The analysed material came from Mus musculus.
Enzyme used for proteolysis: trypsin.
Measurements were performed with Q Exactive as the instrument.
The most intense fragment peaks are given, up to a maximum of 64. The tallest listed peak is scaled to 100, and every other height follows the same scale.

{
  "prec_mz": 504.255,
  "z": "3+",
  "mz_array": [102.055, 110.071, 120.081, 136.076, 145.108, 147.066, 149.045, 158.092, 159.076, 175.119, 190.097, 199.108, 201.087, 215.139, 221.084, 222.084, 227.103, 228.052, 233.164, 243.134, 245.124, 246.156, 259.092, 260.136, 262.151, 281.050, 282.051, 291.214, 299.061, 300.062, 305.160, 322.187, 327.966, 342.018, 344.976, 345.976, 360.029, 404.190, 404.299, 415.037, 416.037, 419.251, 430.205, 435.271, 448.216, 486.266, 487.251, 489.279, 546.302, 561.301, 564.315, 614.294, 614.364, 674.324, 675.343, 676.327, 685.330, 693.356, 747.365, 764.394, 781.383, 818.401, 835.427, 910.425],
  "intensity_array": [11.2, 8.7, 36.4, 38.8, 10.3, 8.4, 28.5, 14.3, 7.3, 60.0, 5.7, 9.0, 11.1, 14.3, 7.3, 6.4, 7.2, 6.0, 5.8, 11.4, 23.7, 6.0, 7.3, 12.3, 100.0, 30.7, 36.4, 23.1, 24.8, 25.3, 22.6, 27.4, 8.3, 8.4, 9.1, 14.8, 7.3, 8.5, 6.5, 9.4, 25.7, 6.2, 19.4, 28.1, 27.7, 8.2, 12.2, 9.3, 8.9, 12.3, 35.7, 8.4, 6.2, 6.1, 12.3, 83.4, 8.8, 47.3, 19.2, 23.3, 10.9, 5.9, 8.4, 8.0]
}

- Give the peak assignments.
  175.119 -> y1 +R, 322.187 -> y2 +F, 435.271 -> y3 +I, 564.315 -> y4 +E, 693.356 -> y5 +E, 764.394 -> y6 +A, 835.427 -> y7 +A, 260.136 -> b1 +[+144.1021]-D, 448.216 -> b3 +ST, 561.301 -> b4 +L, 676.327 -> b5 +D, 747.365 -> b6 +A, 818.401 -> b7 +A, 158.092 -> y1-NH3, 305.160 -> y2-NH3, 546.302 -> y4-H2O, 675.343 -> y5-H2O, 430.205 -> b3-H2O, 201.087 -> internal-AE, 215.139 -> internal-TL, 243.134 -> internal-EI, 259.092 -> internal-EE, 102.055 -> immonium E, 120.081 -> immonium F, 145.108 -> tag ion

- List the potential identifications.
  {"[+144.1021]-DSTLDAAEEIFR": "confident, 99%"}

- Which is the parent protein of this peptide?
  Kynurenine--oxoglutarate transaminase 3 (Kyat3, Q71RI9), residues 437 to 448.

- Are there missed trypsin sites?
  No, none.